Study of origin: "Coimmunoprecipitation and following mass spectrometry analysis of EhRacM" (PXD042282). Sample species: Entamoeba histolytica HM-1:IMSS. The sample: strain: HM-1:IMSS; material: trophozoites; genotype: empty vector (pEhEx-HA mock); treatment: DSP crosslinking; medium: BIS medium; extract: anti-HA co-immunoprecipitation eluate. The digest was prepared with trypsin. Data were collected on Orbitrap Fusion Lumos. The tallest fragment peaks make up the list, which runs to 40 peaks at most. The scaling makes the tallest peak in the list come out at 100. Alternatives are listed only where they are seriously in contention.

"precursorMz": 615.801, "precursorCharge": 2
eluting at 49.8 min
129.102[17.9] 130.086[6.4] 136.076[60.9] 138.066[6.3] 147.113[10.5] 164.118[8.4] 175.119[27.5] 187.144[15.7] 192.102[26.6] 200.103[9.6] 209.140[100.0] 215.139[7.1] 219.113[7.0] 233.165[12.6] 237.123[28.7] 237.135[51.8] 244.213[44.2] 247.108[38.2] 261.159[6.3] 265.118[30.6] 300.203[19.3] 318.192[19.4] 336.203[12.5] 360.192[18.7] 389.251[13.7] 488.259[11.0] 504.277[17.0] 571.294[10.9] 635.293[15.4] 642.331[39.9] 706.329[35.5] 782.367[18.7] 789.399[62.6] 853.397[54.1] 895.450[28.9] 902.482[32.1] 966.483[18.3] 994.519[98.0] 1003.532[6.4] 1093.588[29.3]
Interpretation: YTIFAM(ox)NAQR
Chance of being right: 99%
Modifications: oxidation on M6
Cleavages seen: 6 of 9
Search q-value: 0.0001
Neutral mass: 1229.587 Da
Ion assignments: 175.12: y1, 488.26: y4, 635.29: y5, 706.33: y6, 853.40: y7, 966.48: y8, 265.12: b2, 571.29: y5-CH4SO, 642.33: y6-CH4SO, 789.40: y7-CH4SO, 902.48: y8-CH4SO, 1003.53: y9-CH4SO, 247.11: b2-H2O, 360.19: b3-H2O, 237.12: a2, 136.08: immonium Y
Another precursor seems to contribute: HVVIYDDLTR (2+), giving 237.14: b2, 336.20: b3, 389.25: y3, 504.28: y4, 782.37: y6, 895.45: y7, 994.52: y8, 1093.59: y9